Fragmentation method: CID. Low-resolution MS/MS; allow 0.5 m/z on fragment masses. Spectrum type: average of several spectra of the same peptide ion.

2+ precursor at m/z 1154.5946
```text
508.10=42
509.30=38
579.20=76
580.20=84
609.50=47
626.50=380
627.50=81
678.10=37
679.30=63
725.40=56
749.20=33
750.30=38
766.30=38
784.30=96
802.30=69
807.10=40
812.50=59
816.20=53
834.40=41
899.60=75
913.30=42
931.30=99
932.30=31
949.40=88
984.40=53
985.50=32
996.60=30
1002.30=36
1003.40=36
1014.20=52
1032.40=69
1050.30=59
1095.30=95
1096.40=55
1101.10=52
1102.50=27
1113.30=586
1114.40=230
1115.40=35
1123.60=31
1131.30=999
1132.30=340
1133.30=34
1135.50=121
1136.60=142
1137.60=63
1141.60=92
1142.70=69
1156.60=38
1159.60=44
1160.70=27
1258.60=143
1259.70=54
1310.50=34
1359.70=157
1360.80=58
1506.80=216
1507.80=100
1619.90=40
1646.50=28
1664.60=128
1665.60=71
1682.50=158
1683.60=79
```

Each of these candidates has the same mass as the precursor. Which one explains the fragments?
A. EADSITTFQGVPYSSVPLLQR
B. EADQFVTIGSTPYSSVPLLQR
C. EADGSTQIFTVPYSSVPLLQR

Best fit: C
The number of matched b and y ions is 10 for A, 8 for B and 15 for C.

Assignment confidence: very high, 99%
Assigned peaks:
m/z 626.50: y(5)
m/z 1506.80: y(13)
m/z 1682.50: b(16)
m/z 1359.70: y(12)
m/z 1258.60: y(11)
m/z 1664.60: b(16)-H2O
m/z 1507.80: y(13) iso1
m/z 931.30: b(9)-H2O
m/z 784.30: b(8)-H2O
m/z 1141.60: y(10)-H2O
m/z 949.40: b(9)
m/z 580.20: y(10)²⁺
m/z 627.50: y(5) iso1
m/z 1683.60: b(16) iso1
m/z 899.60: y(8)
m/z 1032.40: b(10)-H2O
m/z 802.30: b(8)
m/z 812.50: y(7)
m/z 1050.30: b(10)
m/z 1360.80: y(12) iso1
m/z 725.40: y(6)
m/z 1259.70: y(11) iso1
m/z 1159.60: y(10)
m/z 1619.90: y(14)
m/z 1160.70: y(10) iso1